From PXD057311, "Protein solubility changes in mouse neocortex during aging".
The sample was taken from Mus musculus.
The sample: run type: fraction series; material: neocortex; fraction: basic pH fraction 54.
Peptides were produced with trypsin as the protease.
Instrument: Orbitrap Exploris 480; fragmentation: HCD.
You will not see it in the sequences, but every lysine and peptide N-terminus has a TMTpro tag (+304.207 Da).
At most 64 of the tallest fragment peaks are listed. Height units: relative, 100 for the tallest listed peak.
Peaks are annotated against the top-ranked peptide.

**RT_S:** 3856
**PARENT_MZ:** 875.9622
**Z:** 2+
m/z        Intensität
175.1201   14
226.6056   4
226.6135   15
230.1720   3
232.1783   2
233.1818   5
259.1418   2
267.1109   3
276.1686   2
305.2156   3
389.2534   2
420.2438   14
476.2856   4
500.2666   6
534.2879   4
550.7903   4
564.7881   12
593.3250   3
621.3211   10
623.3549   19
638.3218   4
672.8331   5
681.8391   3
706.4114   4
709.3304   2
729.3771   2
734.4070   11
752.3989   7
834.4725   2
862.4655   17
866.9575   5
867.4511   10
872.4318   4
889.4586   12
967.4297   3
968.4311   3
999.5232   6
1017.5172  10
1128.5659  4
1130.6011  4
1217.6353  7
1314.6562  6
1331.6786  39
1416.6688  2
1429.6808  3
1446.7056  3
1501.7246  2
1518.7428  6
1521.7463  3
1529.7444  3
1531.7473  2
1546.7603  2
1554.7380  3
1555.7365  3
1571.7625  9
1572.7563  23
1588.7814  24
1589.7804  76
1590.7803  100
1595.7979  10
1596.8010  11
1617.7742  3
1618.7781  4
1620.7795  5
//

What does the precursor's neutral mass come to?
1749.910 Da, which is the difference m/z − 1.00728 multiplied by 2.

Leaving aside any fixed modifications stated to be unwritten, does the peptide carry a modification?
No modifications to list.

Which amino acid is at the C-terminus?
The residue is arginine (R).

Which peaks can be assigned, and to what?
175.12 = y1 +R, 276.17 = y2 +T, 389.25 = y3 +L, 476.29 = y4 +S, 623.35 = y5 +F, 752.40 = y6 +E, 889.46 = y7 +H, 1017.52 = y8 +Q, 1130.60 = y9 +I, 1217.64 = y10 +S, 1331.68 = y11 +N, 420.24 = b1 +D, 534.29 = b2 +N, 621.32 = b3 +S, 734.41 = b4 +I, 862.47 = b5 +Q, 999.52 = b6 +H, 500.27 = b6^2, 1128.57 = b7 +E, 564.79 = b7^2, 638.32 = b8^2 +F, 681.84 = b9^2 +S, 259.14 = y2-NH3, 872.43 = y7-NH3, 1314.66 = y11-NH3, 672.83 = b9-H2O^2, 729.38 = b10-H2O^2, 593.33 = a3, 706.41 = a4, 834.47 = a5, 866.96 = precursor-H2O^2, 867.45 = precursor-NH3^2, 267.11 = internal HE, 305.22 = cleaved tag

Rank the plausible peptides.
DNSIQHEFSLTR
Assignment confidence: 99%
Other possibilities: none close

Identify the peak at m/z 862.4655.
The peak at m/z 862.4655 belongs to b5, i.e. the first 5 residues (DNSIQ), charge 1+.

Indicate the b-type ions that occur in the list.
b1, b2, b3, b4, b5, b6, b7, b8 and b9.

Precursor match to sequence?
The m/z should be 875.9558 in theory, so the error is +7.3 ppm.

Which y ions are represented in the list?
y1, y2, y3, y4, y5, y6, y7, y8, y9, y10 and y11.